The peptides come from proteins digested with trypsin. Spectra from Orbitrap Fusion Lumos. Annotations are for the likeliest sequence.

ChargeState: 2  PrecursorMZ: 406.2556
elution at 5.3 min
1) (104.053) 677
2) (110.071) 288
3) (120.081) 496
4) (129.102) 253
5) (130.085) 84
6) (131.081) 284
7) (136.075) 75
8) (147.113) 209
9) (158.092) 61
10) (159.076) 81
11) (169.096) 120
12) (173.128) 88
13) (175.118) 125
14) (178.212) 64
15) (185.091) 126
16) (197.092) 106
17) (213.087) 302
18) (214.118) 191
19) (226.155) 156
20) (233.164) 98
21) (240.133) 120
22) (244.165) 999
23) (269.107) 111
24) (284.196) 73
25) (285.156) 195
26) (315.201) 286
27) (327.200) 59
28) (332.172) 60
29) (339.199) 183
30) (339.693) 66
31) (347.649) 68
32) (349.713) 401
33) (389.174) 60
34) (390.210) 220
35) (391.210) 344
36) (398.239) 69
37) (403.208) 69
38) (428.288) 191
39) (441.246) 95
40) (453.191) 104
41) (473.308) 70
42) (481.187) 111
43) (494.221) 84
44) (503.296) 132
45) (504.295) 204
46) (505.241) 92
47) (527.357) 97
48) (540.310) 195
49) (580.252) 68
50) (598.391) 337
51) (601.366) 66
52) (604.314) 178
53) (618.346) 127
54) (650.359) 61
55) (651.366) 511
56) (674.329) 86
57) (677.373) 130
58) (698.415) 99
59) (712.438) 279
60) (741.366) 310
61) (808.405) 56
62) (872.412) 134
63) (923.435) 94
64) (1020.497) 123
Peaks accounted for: y1 (147.11), y2 (244.17), y3 (315.20), y4 (428.29), y5 (527.36), y6 (598.39), y7 (712.44), b2 (214.12), b3 (285.16), y1-H2O (129.10), y1-NH3 (130.09), y2-H2O (226.16), b2-NH3 (197.09), int. AVI (284.20), int. NAVI (398.24)
Candidate peptides:
  VNAVIAPK (99%)
Molecular formula: C37H66N10O10
Error: +0.4 ppm
Matched intensity: 31%
Bond coverage: 7 of 7
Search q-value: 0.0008
Order not shown by the fragments: none
Probable co-eluting peptide: MPDMHVNM[Oxidation]PK/3 at m/z 405.85, with y4 (505.24), y5 (604.31), y6 (741.37), y7 (872.41)